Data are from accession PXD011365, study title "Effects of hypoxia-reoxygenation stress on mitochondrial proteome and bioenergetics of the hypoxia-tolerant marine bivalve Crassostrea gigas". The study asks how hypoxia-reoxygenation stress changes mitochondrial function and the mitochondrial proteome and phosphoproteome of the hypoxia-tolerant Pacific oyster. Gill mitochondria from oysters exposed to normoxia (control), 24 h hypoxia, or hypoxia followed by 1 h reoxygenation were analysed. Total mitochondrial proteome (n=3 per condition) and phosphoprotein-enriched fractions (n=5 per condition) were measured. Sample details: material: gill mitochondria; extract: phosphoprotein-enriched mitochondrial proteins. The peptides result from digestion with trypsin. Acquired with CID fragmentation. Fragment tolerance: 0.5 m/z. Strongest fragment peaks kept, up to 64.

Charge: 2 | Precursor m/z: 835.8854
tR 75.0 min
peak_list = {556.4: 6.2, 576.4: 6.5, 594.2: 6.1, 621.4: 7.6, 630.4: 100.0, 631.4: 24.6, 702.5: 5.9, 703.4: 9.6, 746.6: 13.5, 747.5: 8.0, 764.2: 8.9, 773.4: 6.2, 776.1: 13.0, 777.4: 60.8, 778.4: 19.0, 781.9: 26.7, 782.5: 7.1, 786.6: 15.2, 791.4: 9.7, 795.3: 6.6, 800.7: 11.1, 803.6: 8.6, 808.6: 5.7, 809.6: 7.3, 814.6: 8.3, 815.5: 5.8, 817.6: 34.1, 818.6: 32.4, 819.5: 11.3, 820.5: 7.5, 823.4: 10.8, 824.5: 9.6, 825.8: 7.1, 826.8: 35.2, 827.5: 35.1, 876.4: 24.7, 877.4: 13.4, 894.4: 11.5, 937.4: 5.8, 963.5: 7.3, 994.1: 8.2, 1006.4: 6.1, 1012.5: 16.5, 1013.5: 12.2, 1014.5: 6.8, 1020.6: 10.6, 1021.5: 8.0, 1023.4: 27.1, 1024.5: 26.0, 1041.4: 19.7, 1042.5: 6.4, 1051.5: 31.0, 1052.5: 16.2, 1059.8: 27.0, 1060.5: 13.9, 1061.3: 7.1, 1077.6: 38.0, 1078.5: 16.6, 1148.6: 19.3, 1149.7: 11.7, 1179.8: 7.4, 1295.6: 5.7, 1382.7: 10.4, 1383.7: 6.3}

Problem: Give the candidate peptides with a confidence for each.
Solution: C[Carbamidomethyl]QSFAGGSVFPQETR
Reliability: 0.99

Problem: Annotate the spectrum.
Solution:
mz,ion
630.4,y5
777.4,y6
963.5,y8
1020.6,y9
1077.6,y10
1148.6,y11
1295.6,y12
1382.7,y13
594.2,b5
795.3,b8
894.4,b9
1041.4,b10
1060.5,y10-NH3
576.4,b5-H2O
1023.4,b10-H2O
876.4,y7 or b9-H2O
826.8,precursor-H2O 2+
631.4,y5 iso1
778.4,y6 iso1
1021.5,y9 iso1
1042.5,b10 iso1
1078.5,y10 iso1
1149.7,y11 iso1
1383.7,y13 iso1

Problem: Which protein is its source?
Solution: Thioredoxin peroxidase (CGI_10024227, K1QLH0), residues 29 to 43.

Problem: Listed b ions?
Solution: b5, b8, b9 and b10.

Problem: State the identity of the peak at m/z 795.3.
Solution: The ion b8 accounts for m/z 795.3: the first 8 residues (CQSFAGGS), charge 1+.